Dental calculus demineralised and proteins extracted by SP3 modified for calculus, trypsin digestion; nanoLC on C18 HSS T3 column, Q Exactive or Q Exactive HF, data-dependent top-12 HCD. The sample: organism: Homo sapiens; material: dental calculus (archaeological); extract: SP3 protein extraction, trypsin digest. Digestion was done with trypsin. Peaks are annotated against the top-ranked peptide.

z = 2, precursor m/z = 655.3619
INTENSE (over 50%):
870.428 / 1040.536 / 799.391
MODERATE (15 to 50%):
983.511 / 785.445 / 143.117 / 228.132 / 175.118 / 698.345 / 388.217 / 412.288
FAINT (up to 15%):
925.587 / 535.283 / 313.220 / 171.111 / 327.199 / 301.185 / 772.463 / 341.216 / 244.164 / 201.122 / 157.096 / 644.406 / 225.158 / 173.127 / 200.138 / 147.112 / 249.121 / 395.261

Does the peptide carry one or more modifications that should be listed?
None to report.

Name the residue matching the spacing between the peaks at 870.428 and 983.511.
The two peaks differ by 113.083; this matches leucine or isoleucine (L/I), residue mass 113.084.

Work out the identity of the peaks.
* 147.112 = y1
* 244.164 = y2
* 301.185 = y3
* 388.217 = y4
* 535.283 = y5
* 698.345 = y6
* 799.391 = y7
* 870.428 = y8
* 983.511 = y9
* 1040.536 = y10
* 157.096 = b2
* 327.199 = b4
* 143.117 = int GL-28
* 171.111 = int GL
* 228.132 = int GLG
* 341.216 = int GLGL

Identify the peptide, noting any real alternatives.
VGLGLATYFSGPK
Confidence: 0.99

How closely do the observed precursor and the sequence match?
Error in ppm: +1.1 (calculated m/z 655.3612).

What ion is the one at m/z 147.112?
The ion at m/z 147.112 is y1, corresponding to the last residue (K), charge 1+.